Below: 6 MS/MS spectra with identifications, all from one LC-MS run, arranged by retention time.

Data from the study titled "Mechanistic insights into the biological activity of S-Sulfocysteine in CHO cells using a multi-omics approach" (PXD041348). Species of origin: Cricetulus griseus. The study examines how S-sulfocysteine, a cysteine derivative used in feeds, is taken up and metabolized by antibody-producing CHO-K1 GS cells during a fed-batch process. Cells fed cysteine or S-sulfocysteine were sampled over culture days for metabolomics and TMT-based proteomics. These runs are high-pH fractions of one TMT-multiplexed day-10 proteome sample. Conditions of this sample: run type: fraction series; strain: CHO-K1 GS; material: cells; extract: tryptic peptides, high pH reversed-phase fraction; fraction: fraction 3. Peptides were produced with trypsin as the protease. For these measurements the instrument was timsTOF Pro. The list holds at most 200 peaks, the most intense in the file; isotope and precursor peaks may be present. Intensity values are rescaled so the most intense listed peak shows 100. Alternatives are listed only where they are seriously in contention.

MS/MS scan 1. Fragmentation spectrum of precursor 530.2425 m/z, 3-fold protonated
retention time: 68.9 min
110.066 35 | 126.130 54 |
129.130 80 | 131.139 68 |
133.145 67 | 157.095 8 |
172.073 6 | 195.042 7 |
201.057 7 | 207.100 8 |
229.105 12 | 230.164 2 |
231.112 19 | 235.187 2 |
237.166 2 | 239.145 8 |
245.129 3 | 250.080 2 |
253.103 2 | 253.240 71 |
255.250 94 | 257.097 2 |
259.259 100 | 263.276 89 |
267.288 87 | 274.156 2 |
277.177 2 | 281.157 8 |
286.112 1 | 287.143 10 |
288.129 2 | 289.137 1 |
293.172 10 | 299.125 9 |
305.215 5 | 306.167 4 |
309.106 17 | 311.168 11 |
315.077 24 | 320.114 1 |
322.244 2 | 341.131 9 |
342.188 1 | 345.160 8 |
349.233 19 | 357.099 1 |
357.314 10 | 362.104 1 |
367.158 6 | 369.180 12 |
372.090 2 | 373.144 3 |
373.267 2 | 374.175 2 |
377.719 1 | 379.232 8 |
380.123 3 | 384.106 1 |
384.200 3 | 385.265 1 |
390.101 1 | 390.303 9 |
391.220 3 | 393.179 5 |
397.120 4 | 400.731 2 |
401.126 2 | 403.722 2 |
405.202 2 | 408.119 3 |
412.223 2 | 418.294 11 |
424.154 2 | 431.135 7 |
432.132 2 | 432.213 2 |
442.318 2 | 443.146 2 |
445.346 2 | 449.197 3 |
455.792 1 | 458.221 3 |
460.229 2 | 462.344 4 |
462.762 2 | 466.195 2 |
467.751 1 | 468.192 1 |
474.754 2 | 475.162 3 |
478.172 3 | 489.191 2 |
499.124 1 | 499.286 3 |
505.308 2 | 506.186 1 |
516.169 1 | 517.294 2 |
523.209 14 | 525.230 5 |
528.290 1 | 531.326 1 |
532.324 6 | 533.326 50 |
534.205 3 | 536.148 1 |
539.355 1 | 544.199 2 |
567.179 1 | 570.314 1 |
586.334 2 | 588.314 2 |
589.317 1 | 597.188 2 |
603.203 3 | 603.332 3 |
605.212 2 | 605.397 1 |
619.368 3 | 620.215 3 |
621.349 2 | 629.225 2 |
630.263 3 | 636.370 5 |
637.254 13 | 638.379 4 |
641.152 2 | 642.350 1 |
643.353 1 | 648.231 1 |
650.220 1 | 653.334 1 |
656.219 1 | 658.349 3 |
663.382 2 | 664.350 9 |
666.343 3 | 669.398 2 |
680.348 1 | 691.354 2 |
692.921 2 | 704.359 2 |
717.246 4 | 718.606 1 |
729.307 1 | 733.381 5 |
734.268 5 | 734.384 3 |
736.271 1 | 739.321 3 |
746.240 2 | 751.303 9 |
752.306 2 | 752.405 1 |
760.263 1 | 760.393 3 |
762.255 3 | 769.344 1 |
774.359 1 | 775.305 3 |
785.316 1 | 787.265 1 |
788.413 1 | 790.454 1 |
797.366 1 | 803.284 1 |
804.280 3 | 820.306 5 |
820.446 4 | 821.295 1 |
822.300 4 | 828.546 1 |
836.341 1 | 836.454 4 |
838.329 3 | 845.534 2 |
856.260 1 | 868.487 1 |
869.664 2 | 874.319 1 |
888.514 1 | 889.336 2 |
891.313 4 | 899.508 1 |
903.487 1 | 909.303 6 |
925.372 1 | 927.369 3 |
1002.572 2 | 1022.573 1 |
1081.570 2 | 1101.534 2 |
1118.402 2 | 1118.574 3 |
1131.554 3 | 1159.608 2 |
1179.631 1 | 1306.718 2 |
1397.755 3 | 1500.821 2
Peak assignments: y3 +C[Carbamidomethyl]MR at 466.195; y4 +G at 523.209; y5 +N at 637.254; y6 +N at 751.303; y7 +S at 838.329; y8 +S at 925.372; b1 +[TMTpro]-I at 418.294; b2 +D at 533.326; y2-NH3 at 289.137; y4-NH3 at 506.186; y6-NH3 at 734.268; y7-H2O at 820.306; y7-NH3 at 821.295; b4-H2O at 733.381; a1 at 390.303; a3 at 636.370; whole tag at 305.215; tag reporter at 126.130; tag reporter at 129.130; tag reporter at 131.139; tag reporter at 133.145; b4-H2O M+1 at 734.384; y6 M+1 at 752.306
ID: [TMTpro]-IDMSSNNGC[Carbamidomethyl]MR, fairly confident, 90%
Mods: a TMTpro tag on the N-terminus and carbamidomethylation on C9
Molecular formula: C55[13C]7H106N18[15N]2O22S3

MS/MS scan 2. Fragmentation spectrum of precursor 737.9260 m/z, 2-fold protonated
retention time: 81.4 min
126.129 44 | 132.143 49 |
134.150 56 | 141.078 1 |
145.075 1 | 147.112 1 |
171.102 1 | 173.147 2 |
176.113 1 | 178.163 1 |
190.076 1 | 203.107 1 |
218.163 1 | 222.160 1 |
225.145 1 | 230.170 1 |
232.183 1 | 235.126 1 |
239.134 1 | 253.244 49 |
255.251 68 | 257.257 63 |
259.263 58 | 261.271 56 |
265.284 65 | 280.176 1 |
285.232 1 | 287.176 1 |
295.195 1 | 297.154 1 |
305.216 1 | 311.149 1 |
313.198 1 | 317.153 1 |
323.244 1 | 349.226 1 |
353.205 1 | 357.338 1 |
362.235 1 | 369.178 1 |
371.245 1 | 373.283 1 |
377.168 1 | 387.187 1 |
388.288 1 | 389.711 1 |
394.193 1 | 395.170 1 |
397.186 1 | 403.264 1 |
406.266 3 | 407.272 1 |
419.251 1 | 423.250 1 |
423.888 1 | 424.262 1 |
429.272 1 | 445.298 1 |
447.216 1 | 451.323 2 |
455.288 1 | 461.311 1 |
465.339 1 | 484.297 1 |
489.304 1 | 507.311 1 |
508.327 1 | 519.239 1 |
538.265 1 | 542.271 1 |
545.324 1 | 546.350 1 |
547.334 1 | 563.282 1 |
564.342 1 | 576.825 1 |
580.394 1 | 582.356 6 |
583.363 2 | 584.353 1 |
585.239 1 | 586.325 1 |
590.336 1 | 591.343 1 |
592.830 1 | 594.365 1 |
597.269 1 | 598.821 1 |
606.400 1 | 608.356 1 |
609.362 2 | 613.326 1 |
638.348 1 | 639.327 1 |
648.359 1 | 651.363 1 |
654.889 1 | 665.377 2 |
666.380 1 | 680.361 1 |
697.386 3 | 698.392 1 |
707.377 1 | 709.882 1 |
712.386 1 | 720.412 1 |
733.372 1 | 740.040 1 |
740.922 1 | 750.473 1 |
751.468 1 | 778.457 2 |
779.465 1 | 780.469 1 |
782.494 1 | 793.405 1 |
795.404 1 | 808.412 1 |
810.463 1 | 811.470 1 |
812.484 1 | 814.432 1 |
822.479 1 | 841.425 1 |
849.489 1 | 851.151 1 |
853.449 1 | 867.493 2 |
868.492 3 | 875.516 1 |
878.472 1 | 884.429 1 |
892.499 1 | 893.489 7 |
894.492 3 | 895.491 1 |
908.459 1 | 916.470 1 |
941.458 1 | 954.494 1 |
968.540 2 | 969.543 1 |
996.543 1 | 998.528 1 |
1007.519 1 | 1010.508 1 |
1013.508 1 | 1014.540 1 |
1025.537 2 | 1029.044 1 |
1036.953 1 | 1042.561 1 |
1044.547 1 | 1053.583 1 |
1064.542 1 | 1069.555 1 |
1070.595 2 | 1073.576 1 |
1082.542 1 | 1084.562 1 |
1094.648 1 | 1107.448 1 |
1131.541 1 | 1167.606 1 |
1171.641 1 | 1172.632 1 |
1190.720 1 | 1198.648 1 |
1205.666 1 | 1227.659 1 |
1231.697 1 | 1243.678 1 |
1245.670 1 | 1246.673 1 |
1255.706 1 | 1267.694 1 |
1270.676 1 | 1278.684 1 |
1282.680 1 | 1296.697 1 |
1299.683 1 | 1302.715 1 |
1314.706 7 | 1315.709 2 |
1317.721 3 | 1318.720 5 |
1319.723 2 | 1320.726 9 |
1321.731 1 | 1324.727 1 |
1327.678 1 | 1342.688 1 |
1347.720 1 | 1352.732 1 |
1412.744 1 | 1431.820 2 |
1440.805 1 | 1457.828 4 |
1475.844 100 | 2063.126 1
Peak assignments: y1 +K[TMTpro] at 451.323; y2 +M at 582.356; y3 +D at 697.386; y4 +L at 810.463; y5 +G at 867.493; y6 +T at 968.540; b1 +[TMTpro]-T at 406.266; b2 +T at 507.311; b3 +T at 608.356; b4 +G at 665.377; b5 +L at 778.457; b6 +D at 893.489; y3-NH3 at 680.361; y5-H2O at 849.489; b2-H2O at 489.304; b3-H2O at 590.336; whole tag at 305.216; tag reporter at 126.129; tag reporter at 132.143; tag reporter at 134.150; b1 M+1 at 407.272; y2 M+1 at 583.363; b4 M+1 at 666.380; y3 M+1 at 698.392; b5 M+1 at 779.465; b5 M+2 at 780.469; b6 M+1 at 894.492; b6 M+2 at 895.491; y6 M+1 at 969.543
ID: [TMTpro]-TTTGLDMK[TMTpro], fairly confident, 90%
Mods: a TMTpro tag on the N-terminus and a TMTpro tag on K8
Molecular formula: C51[13C]14H113N11[15N]4O20S

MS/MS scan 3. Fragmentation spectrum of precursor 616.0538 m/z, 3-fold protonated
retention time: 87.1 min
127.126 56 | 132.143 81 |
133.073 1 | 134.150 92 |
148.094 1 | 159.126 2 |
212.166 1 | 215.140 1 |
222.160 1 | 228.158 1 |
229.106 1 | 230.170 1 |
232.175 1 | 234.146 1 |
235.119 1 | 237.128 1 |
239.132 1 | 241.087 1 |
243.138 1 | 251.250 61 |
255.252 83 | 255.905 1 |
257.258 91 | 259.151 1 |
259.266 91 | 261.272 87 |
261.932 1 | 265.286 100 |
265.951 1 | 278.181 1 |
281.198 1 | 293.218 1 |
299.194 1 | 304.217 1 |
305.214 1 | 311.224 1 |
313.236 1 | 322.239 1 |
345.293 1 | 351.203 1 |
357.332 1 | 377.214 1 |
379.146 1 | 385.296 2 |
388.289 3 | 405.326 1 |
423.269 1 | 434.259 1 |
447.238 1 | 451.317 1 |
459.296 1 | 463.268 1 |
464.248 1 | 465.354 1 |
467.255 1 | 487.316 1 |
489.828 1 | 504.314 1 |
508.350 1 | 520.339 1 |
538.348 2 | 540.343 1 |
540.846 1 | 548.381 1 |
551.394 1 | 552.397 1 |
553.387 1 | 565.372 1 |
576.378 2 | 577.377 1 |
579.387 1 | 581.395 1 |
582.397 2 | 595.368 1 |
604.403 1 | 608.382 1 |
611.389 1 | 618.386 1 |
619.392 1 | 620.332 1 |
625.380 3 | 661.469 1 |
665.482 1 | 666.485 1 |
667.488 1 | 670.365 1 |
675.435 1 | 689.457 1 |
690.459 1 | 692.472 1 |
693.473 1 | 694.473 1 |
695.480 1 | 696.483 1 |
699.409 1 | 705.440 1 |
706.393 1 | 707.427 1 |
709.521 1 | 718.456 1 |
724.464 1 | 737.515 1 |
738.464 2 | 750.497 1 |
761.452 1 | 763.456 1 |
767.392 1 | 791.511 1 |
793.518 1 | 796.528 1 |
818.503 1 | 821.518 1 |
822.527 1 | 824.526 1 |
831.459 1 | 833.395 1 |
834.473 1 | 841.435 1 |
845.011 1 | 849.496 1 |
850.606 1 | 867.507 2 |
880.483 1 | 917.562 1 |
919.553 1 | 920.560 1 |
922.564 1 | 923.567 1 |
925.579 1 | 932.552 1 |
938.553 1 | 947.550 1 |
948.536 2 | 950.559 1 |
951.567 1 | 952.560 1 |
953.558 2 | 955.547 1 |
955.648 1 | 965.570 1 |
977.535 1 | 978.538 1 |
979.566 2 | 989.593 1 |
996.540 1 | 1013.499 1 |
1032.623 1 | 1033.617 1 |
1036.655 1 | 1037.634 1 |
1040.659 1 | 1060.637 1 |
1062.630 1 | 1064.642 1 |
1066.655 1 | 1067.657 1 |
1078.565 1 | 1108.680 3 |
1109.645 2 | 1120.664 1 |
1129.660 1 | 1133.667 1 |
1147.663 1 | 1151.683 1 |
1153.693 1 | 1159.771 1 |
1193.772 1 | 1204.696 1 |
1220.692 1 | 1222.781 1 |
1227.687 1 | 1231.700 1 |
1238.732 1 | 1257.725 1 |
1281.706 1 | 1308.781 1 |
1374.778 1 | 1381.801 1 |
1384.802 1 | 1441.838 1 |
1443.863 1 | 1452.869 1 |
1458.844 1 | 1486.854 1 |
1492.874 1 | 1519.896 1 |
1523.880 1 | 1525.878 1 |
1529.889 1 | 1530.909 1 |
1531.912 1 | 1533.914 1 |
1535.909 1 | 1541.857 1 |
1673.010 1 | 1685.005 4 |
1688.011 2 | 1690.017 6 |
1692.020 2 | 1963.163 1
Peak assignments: y1 +K[TMTpro] at 451.317; y2 +S at 538.348; y3 +S at 625.380; y4 +L at 738.464; y5 +E at 867.507; y5++ at 434.259; y6 +E at 996.540; b1 +[TMTpro]-K[TMTpro] at 737.515; b4 +LEE at 1108.680; b5++ +L at 611.389; b6 +S at 1308.781; y2-H2O at 520.339; y5-H2O at 849.496; a1 at 709.521; prec++ at 923.567; whole tag at 305.214; tag reporter at 127.126; tag reporter at 132.143; tag reporter at 134.150
ID: [TMTpro]-K[TMTpro]LEELSSK[TMTpro], fairly confident, 90%
Mods: a TMTpro tag on the N-terminus, a TMTpro tag on K1 and a TMTpro tag on K8
Molecular formula: C64[13C]21H147N13[15N]6O24

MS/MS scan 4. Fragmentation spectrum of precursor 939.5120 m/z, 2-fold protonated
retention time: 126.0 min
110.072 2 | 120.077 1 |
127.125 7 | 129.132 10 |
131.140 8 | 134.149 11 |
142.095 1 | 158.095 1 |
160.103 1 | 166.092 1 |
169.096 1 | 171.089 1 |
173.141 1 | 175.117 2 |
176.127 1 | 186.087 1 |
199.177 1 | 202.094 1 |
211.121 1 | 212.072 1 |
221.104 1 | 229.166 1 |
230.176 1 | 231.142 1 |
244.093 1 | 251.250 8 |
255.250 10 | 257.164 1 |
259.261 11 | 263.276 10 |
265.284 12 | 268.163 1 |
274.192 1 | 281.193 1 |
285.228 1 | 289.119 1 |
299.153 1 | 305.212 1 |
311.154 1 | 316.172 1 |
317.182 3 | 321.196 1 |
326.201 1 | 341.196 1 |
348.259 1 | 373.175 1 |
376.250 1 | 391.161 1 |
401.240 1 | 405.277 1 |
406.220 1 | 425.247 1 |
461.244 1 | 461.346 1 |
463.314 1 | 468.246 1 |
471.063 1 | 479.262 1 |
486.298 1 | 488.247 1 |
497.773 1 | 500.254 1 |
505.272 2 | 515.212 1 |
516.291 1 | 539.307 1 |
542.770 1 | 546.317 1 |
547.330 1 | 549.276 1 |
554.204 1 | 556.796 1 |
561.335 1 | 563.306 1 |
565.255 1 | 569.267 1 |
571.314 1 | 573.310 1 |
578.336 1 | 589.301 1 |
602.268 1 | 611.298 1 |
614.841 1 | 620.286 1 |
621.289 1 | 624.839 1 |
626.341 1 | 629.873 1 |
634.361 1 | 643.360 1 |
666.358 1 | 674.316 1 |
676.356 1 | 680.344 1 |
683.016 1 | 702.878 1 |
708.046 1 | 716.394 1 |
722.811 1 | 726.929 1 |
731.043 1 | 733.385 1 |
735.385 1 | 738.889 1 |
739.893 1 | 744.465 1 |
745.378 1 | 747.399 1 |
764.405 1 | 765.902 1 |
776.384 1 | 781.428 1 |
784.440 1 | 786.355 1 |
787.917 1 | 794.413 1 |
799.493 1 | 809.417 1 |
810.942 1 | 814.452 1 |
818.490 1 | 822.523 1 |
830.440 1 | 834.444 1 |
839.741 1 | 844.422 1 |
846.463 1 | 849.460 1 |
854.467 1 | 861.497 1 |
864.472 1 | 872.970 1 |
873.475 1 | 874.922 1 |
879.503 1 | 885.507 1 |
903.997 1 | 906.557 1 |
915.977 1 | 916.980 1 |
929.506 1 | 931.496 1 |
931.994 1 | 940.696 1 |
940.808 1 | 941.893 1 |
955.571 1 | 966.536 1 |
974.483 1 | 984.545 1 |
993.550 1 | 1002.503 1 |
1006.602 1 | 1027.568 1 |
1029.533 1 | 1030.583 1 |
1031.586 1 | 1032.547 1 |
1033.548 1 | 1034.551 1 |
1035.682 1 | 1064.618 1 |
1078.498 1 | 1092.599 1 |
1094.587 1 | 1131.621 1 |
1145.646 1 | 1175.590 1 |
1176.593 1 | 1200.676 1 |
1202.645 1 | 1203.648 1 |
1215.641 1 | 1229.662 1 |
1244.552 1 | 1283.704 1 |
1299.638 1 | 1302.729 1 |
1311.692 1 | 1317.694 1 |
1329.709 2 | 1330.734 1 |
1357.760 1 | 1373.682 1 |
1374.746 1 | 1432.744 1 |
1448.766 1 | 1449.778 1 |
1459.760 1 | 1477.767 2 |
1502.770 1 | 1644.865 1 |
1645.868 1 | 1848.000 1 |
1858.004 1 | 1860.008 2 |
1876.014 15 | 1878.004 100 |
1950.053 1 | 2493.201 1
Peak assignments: y1 +R at 175.117; y2 +V at 274.192; y5 +SGS at 505.272; y7 +LD at 733.385; y10 +VWL at 1131.621; y11 +A at 1202.645; y12 +D at 1317.694; y14 +GQ at 1502.770; b1 +[TMTpro]-A at 376.250; b3 +GQ at 561.335; b4 +D at 676.356; b5 +A at 747.399; b6 +V at 846.463; b7 +W at 1032.547; b8 +L at 1145.646; y1-NH3 at 158.095; y2-NH3 at 257.164; y5-NH3 at 488.247; a1 at 348.259; a2 at 405.277; prec at 1878.004; whole tag at 305.212; tag reporter at 127.125; tag reporter at 129.132; tag reporter at 131.140; tag reporter at 134.149; b7 M+1 at 1033.548; b7 M+2 at 1034.551; y11 M+1 at 1203.648
ID: [TMTpro]-AGQDAVWLLDSGSVR, fairly confident, 90%
Mods: a TMTpro tag on the N-terminus
Molecular formula: C76[13C]7H133N21[15N]2O26

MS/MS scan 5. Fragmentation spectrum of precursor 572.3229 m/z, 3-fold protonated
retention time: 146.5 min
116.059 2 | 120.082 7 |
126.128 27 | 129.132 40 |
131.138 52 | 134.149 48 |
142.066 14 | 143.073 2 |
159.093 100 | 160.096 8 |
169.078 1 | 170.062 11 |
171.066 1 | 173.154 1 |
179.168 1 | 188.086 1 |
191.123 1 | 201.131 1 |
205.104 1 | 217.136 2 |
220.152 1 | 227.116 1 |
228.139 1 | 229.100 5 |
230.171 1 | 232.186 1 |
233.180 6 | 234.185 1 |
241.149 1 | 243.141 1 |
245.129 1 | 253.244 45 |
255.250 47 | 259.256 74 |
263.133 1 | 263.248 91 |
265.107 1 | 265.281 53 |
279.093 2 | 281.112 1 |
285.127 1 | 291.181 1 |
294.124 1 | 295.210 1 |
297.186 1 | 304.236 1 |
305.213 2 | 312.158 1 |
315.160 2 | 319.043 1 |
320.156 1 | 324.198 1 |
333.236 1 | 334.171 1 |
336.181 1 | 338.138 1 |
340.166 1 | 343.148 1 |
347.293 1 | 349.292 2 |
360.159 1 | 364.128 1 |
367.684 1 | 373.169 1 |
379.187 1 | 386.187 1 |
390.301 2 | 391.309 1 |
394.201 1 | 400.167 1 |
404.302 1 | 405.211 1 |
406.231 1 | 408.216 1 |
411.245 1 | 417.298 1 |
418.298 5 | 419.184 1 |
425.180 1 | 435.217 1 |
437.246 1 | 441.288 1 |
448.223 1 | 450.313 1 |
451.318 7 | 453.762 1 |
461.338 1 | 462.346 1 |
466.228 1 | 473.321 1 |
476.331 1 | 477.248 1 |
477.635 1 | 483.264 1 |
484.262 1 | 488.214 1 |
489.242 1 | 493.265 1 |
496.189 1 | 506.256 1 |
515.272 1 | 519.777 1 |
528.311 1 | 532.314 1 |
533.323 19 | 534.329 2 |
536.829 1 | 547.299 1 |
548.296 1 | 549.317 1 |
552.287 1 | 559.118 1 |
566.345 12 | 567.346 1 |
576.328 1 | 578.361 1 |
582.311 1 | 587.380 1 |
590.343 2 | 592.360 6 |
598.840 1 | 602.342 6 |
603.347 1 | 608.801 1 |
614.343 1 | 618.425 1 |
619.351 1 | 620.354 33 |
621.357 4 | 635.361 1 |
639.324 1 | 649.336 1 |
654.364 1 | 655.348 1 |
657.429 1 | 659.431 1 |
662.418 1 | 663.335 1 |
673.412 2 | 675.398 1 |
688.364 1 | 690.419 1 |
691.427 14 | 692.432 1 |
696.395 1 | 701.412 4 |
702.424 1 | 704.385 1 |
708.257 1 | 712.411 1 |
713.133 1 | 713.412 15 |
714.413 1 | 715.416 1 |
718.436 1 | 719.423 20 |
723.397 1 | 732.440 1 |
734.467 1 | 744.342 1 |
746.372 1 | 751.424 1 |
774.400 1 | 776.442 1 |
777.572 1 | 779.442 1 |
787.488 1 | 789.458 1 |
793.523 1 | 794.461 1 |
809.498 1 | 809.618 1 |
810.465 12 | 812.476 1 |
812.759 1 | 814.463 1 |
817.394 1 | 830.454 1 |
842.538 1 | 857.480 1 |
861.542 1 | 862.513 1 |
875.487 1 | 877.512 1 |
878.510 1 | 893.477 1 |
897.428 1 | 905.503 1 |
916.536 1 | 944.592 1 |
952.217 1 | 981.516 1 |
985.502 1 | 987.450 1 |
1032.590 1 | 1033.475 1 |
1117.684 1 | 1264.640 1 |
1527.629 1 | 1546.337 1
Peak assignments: y1 +K[TMTpro] at 451.318; y2 +D at 566.345; y3 +F at 713.412; y4 +P at 810.465; y8++ at 649.336; b1 +[TMTpro]-I at 418.298; b2 +D at 533.323; b3 +S at 620.354; b4 +V at 719.423; b5 +W at 905.503; b8 +PFD at 1264.640; y2-NH3 at 549.317; b3-H2O at 602.342; b4-H2O at 701.412; a1 at 390.301; a3 at 592.360; a4 at 691.427; a5 at 877.512; internal-DSVW at 488.214; immonium F at 120.082; immonium W at 159.093; whole tag at 305.213; tag reporter at 126.128; tag reporter at 129.132; tag reporter at 131.138; tag reporter at 134.149; immonium W M+1 at 160.096; b2 M+1 at 534.329; y2 M+1 at 567.346; b3-H2O M+1 at 603.347; b3 M+1 at 621.357; a4 M+1 at 692.432; y3 M+1 at 714.413; y3 M+2 at 715.416; a5 M+1 at 878.510
ID: [TMTpro]-IDSVWPFDK[TMTpro], confident, 99%
Mods: a TMTpro tag on the N-terminus and a TMTpro tag on K9
Molecular formula: C69[13C]14H125N13[15N]4O21

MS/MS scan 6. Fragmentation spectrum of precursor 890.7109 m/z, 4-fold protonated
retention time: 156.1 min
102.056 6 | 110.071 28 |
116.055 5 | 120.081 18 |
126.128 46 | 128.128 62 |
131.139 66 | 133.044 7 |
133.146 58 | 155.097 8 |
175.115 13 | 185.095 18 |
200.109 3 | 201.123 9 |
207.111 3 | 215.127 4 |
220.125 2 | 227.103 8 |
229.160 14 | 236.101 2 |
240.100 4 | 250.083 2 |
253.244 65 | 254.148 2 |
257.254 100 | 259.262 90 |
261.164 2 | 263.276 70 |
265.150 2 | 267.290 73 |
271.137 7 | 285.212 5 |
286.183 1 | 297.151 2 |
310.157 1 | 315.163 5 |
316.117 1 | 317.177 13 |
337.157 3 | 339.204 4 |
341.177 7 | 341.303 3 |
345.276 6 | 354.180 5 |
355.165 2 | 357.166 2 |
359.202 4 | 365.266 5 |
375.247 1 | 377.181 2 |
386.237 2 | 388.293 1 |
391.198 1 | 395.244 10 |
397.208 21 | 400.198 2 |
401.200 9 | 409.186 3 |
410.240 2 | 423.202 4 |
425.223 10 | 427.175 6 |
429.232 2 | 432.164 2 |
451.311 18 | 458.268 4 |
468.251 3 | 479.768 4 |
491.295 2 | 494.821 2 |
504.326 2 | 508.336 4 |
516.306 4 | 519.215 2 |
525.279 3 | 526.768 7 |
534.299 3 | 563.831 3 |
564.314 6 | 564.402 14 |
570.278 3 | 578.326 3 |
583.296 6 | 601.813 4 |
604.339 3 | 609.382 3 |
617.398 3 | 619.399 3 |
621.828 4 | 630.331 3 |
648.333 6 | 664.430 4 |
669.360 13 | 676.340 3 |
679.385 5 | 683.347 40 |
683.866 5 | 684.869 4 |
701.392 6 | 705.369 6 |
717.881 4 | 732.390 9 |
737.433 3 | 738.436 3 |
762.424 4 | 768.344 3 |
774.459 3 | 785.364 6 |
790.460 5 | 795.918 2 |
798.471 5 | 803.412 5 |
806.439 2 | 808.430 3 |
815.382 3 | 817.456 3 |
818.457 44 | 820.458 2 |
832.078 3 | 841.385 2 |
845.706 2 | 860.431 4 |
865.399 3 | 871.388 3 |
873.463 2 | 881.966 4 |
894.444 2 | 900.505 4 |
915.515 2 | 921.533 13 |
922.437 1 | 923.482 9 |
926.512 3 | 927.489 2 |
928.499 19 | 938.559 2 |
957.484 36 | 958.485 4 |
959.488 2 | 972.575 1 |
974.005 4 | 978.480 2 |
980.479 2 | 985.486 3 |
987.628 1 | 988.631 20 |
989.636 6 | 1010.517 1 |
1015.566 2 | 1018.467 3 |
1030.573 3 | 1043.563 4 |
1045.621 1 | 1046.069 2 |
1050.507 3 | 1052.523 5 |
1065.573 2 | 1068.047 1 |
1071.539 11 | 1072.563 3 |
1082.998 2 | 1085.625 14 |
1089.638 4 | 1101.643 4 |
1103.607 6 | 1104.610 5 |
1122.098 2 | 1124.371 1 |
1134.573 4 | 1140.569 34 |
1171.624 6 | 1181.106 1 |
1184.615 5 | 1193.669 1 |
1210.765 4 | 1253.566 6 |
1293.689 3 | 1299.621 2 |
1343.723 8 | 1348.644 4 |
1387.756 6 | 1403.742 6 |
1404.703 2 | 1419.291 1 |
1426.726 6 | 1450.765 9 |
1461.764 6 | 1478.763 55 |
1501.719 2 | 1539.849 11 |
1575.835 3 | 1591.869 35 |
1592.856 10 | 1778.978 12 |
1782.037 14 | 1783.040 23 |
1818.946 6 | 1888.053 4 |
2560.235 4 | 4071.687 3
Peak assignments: y3 +SPR at 359.202; y4 +V at 458.268; y5++ +L at 286.183; y7 +EC[Carbamidomethyl] at 860.431; y8 +P at 957.484; y9 +N at 1071.539; y10 +I at 1184.615; y11 +D at 1299.621; y13 +TT at 1501.719; b2 +[TMTpro]-MQ at 564.314; b5 +HLN at 928.499; b7 +PD at 1140.569; b9++ +PQ at 683.347; b10 +L at 1478.763; b11 +I at 1591.869; b9-NH3 at 1348.644; b10-NH3 at 1461.764; b17-H2O++ at 1122.098; b20-NH3++ at 1293.689; a5 at 900.505; internal-PQL at 339.204; immonium E at 102.056; immonium H at 110.071; immonium C(cam) at 133.044; tag reporter at 126.128; tag reporter at 128.128; tag reporter at 131.139; tag reporter at 133.146; y8 M+1 at 958.485; y8 M+2 at 959.488
ID: [TMTpro]-MQHLNPDPQLIPEQITTDINPEC[Carbamidomethyl]LVSPR, fairly confident, 90%
Mods: a TMTpro tag on the N-terminus and carbamidomethylation on C23
Molecular formula: C148[13C]7H252N40[15N]2O49S2